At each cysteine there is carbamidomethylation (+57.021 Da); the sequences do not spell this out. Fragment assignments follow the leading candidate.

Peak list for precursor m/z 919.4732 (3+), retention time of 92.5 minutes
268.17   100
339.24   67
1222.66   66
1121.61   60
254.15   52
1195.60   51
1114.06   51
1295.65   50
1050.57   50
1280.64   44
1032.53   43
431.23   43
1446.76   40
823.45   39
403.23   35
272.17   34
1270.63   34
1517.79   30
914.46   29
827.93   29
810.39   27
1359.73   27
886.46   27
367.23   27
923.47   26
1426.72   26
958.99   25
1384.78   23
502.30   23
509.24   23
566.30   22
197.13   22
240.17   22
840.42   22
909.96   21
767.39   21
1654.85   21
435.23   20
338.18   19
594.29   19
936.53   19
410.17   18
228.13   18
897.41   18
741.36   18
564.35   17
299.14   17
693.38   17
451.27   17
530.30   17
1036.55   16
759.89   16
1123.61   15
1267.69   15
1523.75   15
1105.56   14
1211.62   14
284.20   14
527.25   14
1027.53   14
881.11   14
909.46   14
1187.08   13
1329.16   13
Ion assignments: b2 at 197.13; int NL at 228.13; b3 at 254.15; int PGL at 268.17; y2 at 338.18; a4 at 339.24; b4 at 367.23; int PGLY at 431.23; y3 at 451.27; a5 at 502.30; b5 at 530.30; y4 at 564.35; int PGLYY at 594.29; int PGLYYF at 741.36; y6 at 823.45; y14 2+ at 827.93; b7 at 840.42; y15 2+ at 909.46; y15 2+ isotope at 909.96; y7 at 936.53; y16 2+ at 958.99; y17 2+ at 1032.53; y8 at 1050.57; y18-NH3 2+ at 1105.56; y18 2+ at 1114.06; y9 at 1121.61; y19-NH3 2+ at 1187.08; y19 2+ at 1195.60; y10 at 1222.66; y21 2+ at 1280.64; y22 2+ at 1329.16; y11 at 1359.73; y12 at 1446.76; y13 at 1517.79; y14 at 1654.85
Sequence: VPGLYYFVYHASHTANLCVLLYR
Confidence: very high, 99%
Modifications: only the fixed ones | Monoisotopic mass: 2755.3945 Da | Error: +1.2 ppm | Share of listed intensity explained: 64% | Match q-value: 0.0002 | Protein match: Complement C1q subcomponent subunit C (C1QC, P02747) | Species: Homo sapiens | Observed mass: 2755.398 Da
Another precursor seems to contribute: ALVEGVDQLFTDYQIK, 2+, precursor 919.98. Ions: b3 at 284.20; y6 at 767.39; y7 at 914.46; y10 at 1270.63; y12 at 1426.72

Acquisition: Sample origin: Homo sapiens. Sample details: material: wound fluid; clinical group: fingertip amputation wound; treatment: silicone finger cap. Proteolytic enzyme: trypsin. Instrument = Q Exactive HF.